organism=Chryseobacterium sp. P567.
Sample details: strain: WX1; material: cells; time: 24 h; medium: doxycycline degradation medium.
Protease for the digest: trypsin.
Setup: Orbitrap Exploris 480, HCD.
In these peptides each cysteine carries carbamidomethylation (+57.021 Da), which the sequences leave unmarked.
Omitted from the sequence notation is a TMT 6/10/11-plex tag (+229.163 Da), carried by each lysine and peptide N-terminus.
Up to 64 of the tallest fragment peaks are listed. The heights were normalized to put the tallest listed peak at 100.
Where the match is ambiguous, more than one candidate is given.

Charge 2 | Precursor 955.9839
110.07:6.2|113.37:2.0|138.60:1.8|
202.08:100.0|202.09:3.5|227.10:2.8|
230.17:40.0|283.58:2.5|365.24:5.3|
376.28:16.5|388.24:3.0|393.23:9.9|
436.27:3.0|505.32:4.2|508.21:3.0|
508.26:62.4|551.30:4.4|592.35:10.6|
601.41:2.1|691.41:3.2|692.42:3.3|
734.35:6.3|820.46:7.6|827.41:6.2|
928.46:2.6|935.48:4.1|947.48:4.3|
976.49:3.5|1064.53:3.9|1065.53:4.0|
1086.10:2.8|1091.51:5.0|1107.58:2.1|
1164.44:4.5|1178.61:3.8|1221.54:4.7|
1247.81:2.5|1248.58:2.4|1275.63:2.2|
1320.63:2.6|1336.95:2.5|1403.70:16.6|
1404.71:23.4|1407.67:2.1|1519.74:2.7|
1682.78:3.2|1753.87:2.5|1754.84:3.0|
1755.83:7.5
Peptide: YN[Deamidated]PELEDEVSEK, probability 99%
Modifications: deamidation on N2; Elemental formula: C78[13C]8H133N15[15N]2O31; Calculated monoisotopic mass: 1909.9562 Da; Mass error: -1.6 ppm; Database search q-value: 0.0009; Source protein: TfoX family protein (EU348_16280, A0A411DQQ4); Measured neutral mass: 1909.953 Da; Stretches of unproven order: P3-E4
Marked peaks: 230.17 [intact tag]; 365.24 [a(1)]; 376.28 [y(1)]; 393.23 [b(1)]; 505.32 [y(2)]; 508.26 [b(2)]; 592.35 [y(3)]; 691.41 [y(4)]; 734.35 [b(4)]; 820.46 [y(5)]; 935.48 [y(6)]; 947.48 [p-NH3++]; 976.49 [b(6)]; 1064.53 [y(7)]; 1065.53 [y(7) iso1]; 1091.51 [b(7)]; 1403.70 [y(10)]; 1404.71 [y(10) iso1]